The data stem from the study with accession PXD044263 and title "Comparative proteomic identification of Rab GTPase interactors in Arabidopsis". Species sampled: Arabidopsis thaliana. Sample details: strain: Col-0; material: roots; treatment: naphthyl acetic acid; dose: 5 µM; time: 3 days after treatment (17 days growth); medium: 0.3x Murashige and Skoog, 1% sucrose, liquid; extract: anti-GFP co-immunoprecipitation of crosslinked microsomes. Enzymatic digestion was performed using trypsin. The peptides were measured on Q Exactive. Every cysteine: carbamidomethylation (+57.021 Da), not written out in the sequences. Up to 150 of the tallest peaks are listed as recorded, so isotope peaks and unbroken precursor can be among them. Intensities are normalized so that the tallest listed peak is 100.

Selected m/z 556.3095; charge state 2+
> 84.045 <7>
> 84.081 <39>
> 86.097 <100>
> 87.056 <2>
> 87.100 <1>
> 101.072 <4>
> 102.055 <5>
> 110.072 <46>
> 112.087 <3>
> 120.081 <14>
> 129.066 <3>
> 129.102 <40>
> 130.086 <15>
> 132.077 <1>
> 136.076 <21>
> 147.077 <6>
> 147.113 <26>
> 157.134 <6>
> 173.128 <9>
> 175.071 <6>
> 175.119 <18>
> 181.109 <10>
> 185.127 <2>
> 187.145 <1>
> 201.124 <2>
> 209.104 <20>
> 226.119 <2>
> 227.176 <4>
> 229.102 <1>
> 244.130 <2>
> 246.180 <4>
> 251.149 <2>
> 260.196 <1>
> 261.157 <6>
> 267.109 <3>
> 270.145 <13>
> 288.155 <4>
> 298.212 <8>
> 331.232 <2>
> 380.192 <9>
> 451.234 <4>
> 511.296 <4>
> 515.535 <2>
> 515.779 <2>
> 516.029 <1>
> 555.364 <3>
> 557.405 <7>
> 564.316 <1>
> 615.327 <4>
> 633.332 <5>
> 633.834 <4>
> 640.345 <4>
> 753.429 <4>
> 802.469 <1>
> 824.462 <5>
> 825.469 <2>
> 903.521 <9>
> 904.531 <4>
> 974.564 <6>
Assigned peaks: y(1) +K (147.113), y(2) +N (261.157), y(4) +HL (511.296), y(5) +E (640.345), y(6) +I (753.429), y(7) +A (824.462), b(2) +SS (175.071), b(3) +L (288.155), y(1)-H2O (129.102), y(1)-NH3 (130.086), y(2)-NH3 (244.130), b(3)-H2O (270.145), a(2) (147.077), int LA-CO (157.134), int SL-CO (173.128), int LA (185.127), int SL (201.124), int HL (251.149), int EH (267.109), int LAI (298.212), int IEH (380.192), immonium E-H2O (84.045), immonium K-NH3 (84.081), immonium L/I (86.097), immonium N (87.056), immonium E (102.055), immonium H (110.072), immonium L/I M+1 (87.100), y(7) M+1 (825.469)
Putative IDs:
  SSLAIEHLNK	confident, 99%
Modified residues: none
Formula: C48H82N14O16
Monoisotopic mass: 1110.6033 Da
Bonds covered: 7 of 9
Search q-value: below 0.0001
Precursor neutral mass: 1110.604 Da